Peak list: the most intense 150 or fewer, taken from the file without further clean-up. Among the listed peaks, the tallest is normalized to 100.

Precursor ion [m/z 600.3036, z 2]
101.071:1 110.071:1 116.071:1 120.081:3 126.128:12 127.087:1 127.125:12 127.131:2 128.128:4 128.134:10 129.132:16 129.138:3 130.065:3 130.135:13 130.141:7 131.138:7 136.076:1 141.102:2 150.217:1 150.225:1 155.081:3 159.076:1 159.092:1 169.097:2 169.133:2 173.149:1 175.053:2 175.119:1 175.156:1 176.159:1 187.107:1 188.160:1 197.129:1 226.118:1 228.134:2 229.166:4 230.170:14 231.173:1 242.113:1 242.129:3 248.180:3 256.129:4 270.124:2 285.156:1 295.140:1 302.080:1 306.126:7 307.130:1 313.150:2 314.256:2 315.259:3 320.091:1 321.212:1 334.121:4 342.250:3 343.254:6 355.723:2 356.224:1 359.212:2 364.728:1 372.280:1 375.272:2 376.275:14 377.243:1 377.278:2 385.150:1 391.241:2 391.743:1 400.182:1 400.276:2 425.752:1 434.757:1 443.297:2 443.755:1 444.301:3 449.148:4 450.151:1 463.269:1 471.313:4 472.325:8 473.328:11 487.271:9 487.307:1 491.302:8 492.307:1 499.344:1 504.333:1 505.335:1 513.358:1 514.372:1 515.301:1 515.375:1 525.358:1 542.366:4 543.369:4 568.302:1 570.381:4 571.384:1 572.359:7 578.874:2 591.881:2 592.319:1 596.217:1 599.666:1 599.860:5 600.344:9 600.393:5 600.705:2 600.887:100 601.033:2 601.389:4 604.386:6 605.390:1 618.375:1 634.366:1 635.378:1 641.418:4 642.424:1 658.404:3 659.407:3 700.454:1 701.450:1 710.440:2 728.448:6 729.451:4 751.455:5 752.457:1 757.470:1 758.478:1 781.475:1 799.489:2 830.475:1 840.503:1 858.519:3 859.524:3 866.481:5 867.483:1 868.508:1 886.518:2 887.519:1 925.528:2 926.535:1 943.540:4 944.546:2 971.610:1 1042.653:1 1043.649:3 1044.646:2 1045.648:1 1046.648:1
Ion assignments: 376.28 y1 +K[+229.1629], 491.30 y2 +D, 604.39 y3 +L, 751.46 y4 +F, 866.48 y5 +D, 334.12 b2 +M[+15.9949]W, 449.15 b3 +D, 596.22 b4 +F, 270.12 b2-64, 385.15 b3-64, 306.13 a2, 568.30 prec-64^2, 120.08 immonium F, 159.09 immonium W, 230.17 intact tag, 126.13 reporter, 127.13 reporter, 127.13 reporter, 128.13 reporter, 128.13 reporter, 129.13 reporter, 129.14 reporter, 130.14 reporter, 130.14 reporter, 131.14 reporter, 231.17 intact tag+i, 307.13 a2+i, 377.28 y1+i, 450.15 b3+i, 492.31 y2+i, 605.39 y3+i, 752.46 y4+i, 867.48 y5+i
Candidates:
1) M[+15.9949]WDFLDK[+229.1629], 0.70
2) MW[+15.9949]DFLDK[+229.1629], 0.30
From protein: Large ribosomal subunit protein uL5 (rplE, A0A6P1ZE47)
Organism: Oceanidesulfovibrio marinus
Observed mass: 1198.593 Da

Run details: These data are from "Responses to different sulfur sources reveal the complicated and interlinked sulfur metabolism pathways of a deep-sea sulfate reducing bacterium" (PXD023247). In terms of species, the sample is from Oceanidesulfovibrio marinus. Recorded for this sample: run type: fraction series; strain: CS1; material: cells. The protease used was trypsin. The instrument in this experiment was Q Exactive Plus; ions were fragmented by HCD.